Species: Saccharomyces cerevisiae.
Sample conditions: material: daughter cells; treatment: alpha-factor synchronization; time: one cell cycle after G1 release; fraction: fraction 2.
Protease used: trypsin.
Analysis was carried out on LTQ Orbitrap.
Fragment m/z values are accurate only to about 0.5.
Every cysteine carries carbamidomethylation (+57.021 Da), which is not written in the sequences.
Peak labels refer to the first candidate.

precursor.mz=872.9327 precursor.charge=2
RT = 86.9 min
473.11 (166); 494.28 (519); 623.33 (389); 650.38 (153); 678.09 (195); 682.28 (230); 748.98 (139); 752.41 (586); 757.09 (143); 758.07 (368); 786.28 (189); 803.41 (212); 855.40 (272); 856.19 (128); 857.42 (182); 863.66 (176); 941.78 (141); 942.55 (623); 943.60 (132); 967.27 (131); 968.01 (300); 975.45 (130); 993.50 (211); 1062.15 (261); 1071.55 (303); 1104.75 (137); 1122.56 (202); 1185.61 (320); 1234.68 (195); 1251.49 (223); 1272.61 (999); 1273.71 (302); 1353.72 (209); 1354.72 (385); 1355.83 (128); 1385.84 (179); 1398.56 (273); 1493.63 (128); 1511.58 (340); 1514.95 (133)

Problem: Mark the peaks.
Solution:
942.55  y8
1071.55  y9
1185.61  y10
1272.61  y11
1385.84  y12
1514.95  y13
758.07  y13++
473.11  b4
803.41  b7
748.98  y13-H2O++
786.28  b7-NH3
857.42  b8-NH3
943.60  y8 isotope
1273.71  y11 isotope

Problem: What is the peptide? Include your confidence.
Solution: TEEISNEALEEFISK[Label:13C(6)]
Confidence in the match: 99%